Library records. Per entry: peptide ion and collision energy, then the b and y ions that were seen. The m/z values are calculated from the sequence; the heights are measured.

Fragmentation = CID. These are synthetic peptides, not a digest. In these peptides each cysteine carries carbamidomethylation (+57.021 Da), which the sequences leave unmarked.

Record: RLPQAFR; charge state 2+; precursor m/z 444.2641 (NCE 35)
175.1190; 56 "y1+"
248.1555; 9 "b4++"
261.1452; 1 "y4++"
270.1924; 21 "b2+"
283.6741; 5 "b5++"
309.6715; 11 "y5++"
322.1874; 12 "y2+"
357.2083; 8 "b6++"
366.2136; 53 "y6++"
367.2452; 15 "b3+"
393.2245; 15 "y3+"
495.3038; 27 "b4+"
521.2831; 11 "y4+"
566.3409; 61 "b5+"
618.3358; 100 "y5+"
713.4093; 81 "b6+"
731.4199; 52 "y6+"

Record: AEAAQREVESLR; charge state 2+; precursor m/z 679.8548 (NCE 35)
201.0870; 2 "b2+"
272.1241; 3 "b3+"
288.2030; 1 "y2+"
375.2350; 25 "y3+"
444.7485; 1 "y7++"
471.2198; 1 "b5+"
504.2776; 6 "y4+"
508.7778; 2 "y8++"
579.8149; 100 "y10++"
603.3461; 12 "y5+"
627.3209; 5 "b6+"
732.3887; 11 "y6+"
756.3635; 8 "b7+"
855.4319; 7 "b8+"
984.4745; 31 "b9+"
1071.5065; 7 "b10+"
1184.5906; 11 "b11+"

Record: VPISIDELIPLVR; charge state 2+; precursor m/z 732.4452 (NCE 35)
310.2125; 5 "b3+"
387.2714; 1 "y3+"
397.2445; 4 "b4+"
484.3242; 100 "y4+"
510.3286; 5 "b5+"
597.4083; 40 "y5+"
625.3555; 11 "b6+"
634.3846; 1 "y11++"
682.9110; 41 "y12++"
710.4923; 18 "y6+"
754.3981; 5 "b7+"
839.5349; 24 "y7+"
867.4822; 15 "b8+"
954.5618; 64 "y8+"
980.5663; 28 "b9+"
1067.6459; 16 "y9+"
1154.6780; 48 "y10+"
1190.7031; 1 "b11+"
1267.7620; 13 "y11+"
1289.7715; 2 "b12+"

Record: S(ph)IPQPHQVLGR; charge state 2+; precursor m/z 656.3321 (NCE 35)
232.1404; 1 "y2+"
345.2245; 1 "y3+"
403.7352; 2 "y7++"
444.2929; 2 "y4+"
516.2909; 100 "y9++"
572.3515; 1 "y5+"
572.8329; 12 "y10++"
806.4631; 15 "y7+"
934.5217; 5 "y8+"
1031.5745; 2 "y9+"

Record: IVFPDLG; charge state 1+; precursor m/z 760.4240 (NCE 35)
213.1598; 1 "b2+"
360.2282; 6 "b3+"
401.2031; 99 "y4+"
548.2715; 74 "y5+"
572.3079; 8 "b5+"
647.3399; 3 "y6+"
685.3920; 100 "b6+"

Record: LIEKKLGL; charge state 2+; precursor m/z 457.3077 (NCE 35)
189.1234; 3 "y2+"
227.1754; 20 "b2+"
302.2074; 1 "y3+"
344.2236; 11 "y6++"
356.2180; 3 "b3+"
363.2496; 1 "b6++"
391.7604; 6 "b7++"
400.7657; 68 "y7++"
430.3024; 12 "y4+"
558.3973; 25 "y5+"
612.4079; 4 "b5+"
687.4399; 100 "y6+"
725.4920; 5 "b6+"
782.5134; 2 "b7+"
800.5240; 8 "y7+"

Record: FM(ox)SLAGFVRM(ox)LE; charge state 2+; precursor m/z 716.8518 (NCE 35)
261.1445; 5 "y2+"
295.1111; 16 "b2+"
382.1431; 14 "b3+"
408.1799; 4 "y3+"
434.2233; 1 "y7++"
469.7419; 4 "y8++"
495.2272; 14 "b4+"
513.2655; 9 "b9++"
526.2839; 7 "y9++"
564.2810; 64 "y4+"
566.2643; 23 "b5+"
569.7999; 15 "y10++"
586.7832; 49 "b10++"
623.2858; 22 "b6+"
643.3176; 99 "y11++"
663.3494; 77 "y5+"
770.3542; 14 "b7+"
810.4178; 16 "y6+"
867.4393; 100 "y7+"
869.4226; 23 "b8+"
938.4764; 77 "y8+"
1025.5237; 12 "b9+"
1051.5604; 15 "y9+"
1138.5925; 66 "y10+"
1172.5591; 16 "b10+"
1285.6279; 1 "y11+"

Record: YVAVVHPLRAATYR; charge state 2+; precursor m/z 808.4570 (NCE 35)
263.1390; 49 "b2+"
334.1761; 72 "b3+"
338.1823; 12 "y2+"
425.7483; 5 "y7++"
433.2445; 72 "b4+"
439.2299; 12 "y3+"
474.2747; 9 "y8++"
510.2671; 12 "y4+"
518.3085; 5 "b9++"
532.3130; 26 "b5+"
542.8041; 33 "y9++"
581.3042; 47 "y5+"
589.3456; 9 "b11++"
592.3384; 23 "y10++"
639.8695; 14 "b12++"
641.8726; 44 "y11++"
669.3719; 100 "b6+"
677.3911; 44 "y12++"
721.4012; 14 "b13++"
726.9254; 12 "y13++"
737.4053; 7 "y6+"
766.4246; 16 "b7+"
850.4894; 5 "y7+"
879.5087; 7 "b8+"
947.5421; 58 "y8+"
1035.6099; 26 "b9+"
1084.6011; 26 "y9+"
1106.6470; 7 "b10+"
1177.6841; 14 "b11+"
1183.6694; 12 "y10+"
1278.7317; 12 "b12+"
1353.7750; 2 "y12+"
1441.7950; 58 "b13+"